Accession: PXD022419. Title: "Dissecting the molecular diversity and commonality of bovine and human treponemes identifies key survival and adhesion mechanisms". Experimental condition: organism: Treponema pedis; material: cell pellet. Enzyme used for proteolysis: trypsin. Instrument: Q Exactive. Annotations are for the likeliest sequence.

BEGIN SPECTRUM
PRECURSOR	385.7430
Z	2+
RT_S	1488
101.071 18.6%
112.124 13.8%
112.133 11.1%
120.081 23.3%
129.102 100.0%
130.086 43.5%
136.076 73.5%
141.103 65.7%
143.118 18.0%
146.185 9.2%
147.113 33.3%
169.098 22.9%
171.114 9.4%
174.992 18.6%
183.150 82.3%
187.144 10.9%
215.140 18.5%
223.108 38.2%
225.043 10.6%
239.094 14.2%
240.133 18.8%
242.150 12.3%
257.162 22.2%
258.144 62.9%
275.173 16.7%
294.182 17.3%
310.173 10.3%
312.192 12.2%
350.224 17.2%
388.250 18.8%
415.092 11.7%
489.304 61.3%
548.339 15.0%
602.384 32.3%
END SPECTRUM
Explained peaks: 101.07: immonium Q, 129.10: y1-H2O+, 130.09: y1-NH3+, 141.10: a2+, 147.11: y1+, 169.10: b2+, 257.16: y2-H2O+, 258.14: y2-NH3+, 275.17: y2+, 294.18: int(PIT-H2O), 312.19: int(PIT), 350.22: y6++, 388.25: y3+, 489.30: y4+, 602.38: y5+
Putative IDs:
1) APITLQK [99%]
Modified residues: none | Formula: C35H63N9O10 | Monoisotopic mass: 769.4698 Da | Precursor mass error: +2.1 ppm | Intensity explained: 57% | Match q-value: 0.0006 | Protein: FemAB (TPE_2360, S6A924) | Observed mass: 769.471 Da | Order taken from the database: none